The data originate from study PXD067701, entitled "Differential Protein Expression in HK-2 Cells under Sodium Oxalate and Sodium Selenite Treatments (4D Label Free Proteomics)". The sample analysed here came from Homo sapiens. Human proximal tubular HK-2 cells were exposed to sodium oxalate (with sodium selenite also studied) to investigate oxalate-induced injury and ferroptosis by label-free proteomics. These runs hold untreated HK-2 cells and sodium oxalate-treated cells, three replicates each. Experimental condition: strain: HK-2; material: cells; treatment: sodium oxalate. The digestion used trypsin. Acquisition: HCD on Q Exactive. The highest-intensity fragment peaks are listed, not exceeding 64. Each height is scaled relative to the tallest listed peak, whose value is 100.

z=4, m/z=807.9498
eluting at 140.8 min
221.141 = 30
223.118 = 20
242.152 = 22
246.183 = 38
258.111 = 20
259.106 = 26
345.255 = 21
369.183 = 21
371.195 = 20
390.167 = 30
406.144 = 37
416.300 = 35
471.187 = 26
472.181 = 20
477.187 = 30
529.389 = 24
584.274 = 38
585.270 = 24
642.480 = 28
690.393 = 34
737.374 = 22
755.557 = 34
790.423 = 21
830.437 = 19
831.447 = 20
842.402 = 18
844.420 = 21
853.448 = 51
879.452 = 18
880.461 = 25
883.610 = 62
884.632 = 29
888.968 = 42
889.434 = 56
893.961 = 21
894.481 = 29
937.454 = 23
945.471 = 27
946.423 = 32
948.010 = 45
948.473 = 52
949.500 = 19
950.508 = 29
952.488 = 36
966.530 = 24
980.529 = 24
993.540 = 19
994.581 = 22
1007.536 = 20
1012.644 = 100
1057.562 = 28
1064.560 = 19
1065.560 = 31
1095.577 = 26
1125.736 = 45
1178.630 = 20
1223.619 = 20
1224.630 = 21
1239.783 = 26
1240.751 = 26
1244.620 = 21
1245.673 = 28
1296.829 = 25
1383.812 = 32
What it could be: {"GELSIIPYEITLLSPC[Carbamidomethyl]LHMLPHLHFGLK": 0.60, "something else": 0.40}
Marked peaks: b4-H2O (369.183), y15^2 (893.961), y16^2 (950.508), y18^2 (1057.562), y20^2 (1178.630)